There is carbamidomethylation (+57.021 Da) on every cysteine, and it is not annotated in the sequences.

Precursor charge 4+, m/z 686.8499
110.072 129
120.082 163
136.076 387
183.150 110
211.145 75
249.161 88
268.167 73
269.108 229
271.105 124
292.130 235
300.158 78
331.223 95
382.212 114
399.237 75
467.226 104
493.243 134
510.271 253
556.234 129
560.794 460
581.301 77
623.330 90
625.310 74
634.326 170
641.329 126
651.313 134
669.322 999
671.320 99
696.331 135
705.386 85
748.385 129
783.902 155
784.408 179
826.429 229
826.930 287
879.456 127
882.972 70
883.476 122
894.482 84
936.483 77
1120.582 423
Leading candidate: HMTWIPLGNQADLFPEGTIRPVHD
Conf.: very high, 99%
Mods: none
Elemental formula: C124H186N34O35S
Bond coverage: 13 of 23
Taxon: Homo sapiens
Stretches of unproven order: H1-M2, T3-W4, P6-L7, N9-Q10, D12-L13, P15-E16, G17-I19, P21-V22, H23-D24
Ions assigned: {"imm H": 110.072, "imm F": 120.082, "internal IP-CO": 183.150, "internal IP": 211.145, "internal PLG": 268.167, "b2": 269.108, "y2": 271.105, "internal ADL": 300.158, "internal PLGN": 382.212, "y4": 467.226, "internal PLGNQ": 510.271, "b4": 556.234, "y10^2": 560.794, "y5": 623.330, "b11^2": 625.310, "y11^2": 634.326, "a5": 641.329, "b5-H2O": 651.313, "b5": 669.322, "y13^2": 748.385, "y14^2": 783.902, "y14^2+i": 784.408, "b7": 879.456, "y8": 894.482, "b8": 936.483, "y10": 1120.582}

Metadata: This one is from Homo sapiens. Fragmentation technique: HCD.